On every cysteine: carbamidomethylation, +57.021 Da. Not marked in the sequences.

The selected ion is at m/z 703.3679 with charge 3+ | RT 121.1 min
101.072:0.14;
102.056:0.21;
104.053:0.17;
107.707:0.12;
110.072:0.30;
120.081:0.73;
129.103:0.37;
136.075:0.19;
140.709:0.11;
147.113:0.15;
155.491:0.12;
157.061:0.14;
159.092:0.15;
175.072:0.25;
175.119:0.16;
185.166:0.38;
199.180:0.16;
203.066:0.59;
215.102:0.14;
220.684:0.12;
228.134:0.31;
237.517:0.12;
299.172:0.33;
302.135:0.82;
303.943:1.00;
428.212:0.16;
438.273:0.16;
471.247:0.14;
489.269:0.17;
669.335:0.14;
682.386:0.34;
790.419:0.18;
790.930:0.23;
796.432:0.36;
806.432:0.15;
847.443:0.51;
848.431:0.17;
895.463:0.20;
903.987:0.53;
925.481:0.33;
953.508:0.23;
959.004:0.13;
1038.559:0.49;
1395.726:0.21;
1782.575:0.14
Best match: SDVLNALEEVIENPFYKK
Match probability: 0.99
Elemental formula: C96H150N22O31
Monoisotopic mass: 2107.0837 Da
Precursor mass error: -0.9 ppm
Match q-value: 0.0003
Order taken from the database: S1-D2, A6-L7, E8-V10, P14-F15, Y16-K17
Fragment assignments: 302.135 is b3, 120.081 is immonium F, 203.066 is b2, 903.987 is y15²⁺, 847.443 is y14²⁺, 1038.559 is y8, 129.103 is y1-H2O, 796.432 is y6, 682.386 is y5, 299.172 is internal LNA, 925.481 is y7, 228.134 is internal LN, 175.072 is a2, 953.508 is y16²⁺, 1395.726 is y11, 102.056 is immonium E, 895.463 is y15-NH3²⁺, 136.075 is immonium Y, 790.419 is y13²⁺, 438.273 is y3, 428.212 is internal NALE, 147.113 is y1, 215.102 is internal DV, 471.247 is internal LEEV

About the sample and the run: Origin (species): Mus musculus. Conditions of this sample: genotype: wild type; health: healthy. Digestion enzyme: trypsin. The instrument in this experiment was Q Exactive HF-X; ions were fragmented by HCD.